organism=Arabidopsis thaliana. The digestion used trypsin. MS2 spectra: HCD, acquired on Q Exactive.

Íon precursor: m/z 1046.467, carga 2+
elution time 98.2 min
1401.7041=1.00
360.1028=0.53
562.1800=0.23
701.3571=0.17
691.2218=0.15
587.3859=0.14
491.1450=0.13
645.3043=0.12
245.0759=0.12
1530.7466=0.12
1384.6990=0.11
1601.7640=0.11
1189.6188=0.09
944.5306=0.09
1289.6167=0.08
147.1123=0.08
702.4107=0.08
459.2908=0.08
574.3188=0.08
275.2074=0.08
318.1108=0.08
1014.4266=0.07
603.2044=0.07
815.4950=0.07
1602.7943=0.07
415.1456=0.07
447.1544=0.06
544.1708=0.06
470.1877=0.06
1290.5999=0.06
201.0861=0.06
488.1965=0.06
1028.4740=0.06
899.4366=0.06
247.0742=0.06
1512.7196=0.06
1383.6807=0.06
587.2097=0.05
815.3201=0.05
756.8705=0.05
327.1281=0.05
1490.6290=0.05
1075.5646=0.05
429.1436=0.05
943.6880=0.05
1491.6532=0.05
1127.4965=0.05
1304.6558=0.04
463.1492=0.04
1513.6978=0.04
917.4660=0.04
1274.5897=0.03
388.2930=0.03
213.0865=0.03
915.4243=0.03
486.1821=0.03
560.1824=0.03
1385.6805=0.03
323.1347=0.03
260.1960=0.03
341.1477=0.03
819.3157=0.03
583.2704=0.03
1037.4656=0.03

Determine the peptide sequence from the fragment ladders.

Precursor neutral mass is 2090.919 Da (m/z 1046.467, charge state 2+).

Stepping through the y ions from the C-terminus, beginning from water plus a proton (19.018):
y1 147.1123: +128.0945 = K
y2 275.2074: +128.0951 = K
y3 388.2930: +113.0856 = L/I
y5 587.3859: +199.0929 = tentatively A + Q, order unknown
y6 702.4107: +115.0248 = D
y7 815.4950: +113.0843 = L/I
y8 944.5306: +129.0356 = E
y9 1075.5646: +131.0340 = M
y10 1189.6188: +114.0542 = N
y11 1304.6558: +115.0370 = D
y12 1401.7041: +97.0483 = P
y13 1530.7466: +129.0425 = E
y14 1601.7640: +71.0174 = A
From the final y ion to the whole peptide (MH+): 490.16 = a stretch of undetermined residues

b series read N-terminus first; origin at a proton (1.007):
b2 245.0759: +244.0686 = tentatively D + E, or M(+15.99) + P, order unknown
b3 360.1028: +115.0269 = D
b4 491.1450: +131.0422 = M
b5 562.1800: +71.0350 = A
b6 691.2218: +129.0418 = E

Together the steps give <244.0686>DMAEPDNMELD<199.0929>LKK, with each open stretch written as its mass. Any L could be I.

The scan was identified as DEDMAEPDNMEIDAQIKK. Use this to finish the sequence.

244.0686: DE, 244.070 by calculation
199.0929: AQ, 199.096 by calculation
The peptide's calculated mass is 2090.914 Da.

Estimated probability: 0.99
What each peak is: 147.1123 y1; 201.0861 int. AE; 213.0865 int. PD; 245.0759 b2; 247.0742 int. DM; 275.2074 y2; 318.1108 int. DMA; 327.1281 int. PDN; 360.1028 b3; 388.2930 y3; 447.1544 int. EDMA; 463.1492 a4; 491.1450 b4; 544.1708 b5-H2O; 562.1800 b5; 587.2097 int. PDNME; 587.3859 y5; 691.2218 b6; 701.3571 y12++; 702.4107 y6; 756.8705 y13-H2O++; 815.4950 y7; 915.4243 y16-H2O++; 944.5306 y8; 1037.4656 p-H2O++; 1075.5646 y9; 1189.6188 y10; 1304.6558 y11; 1383.6807 y12-H2O; 1401.7041 y12; 1512.7196 y13-H2O; 1513.6978 y13-NH3; 1530.7466 y13; 1601.7640 y14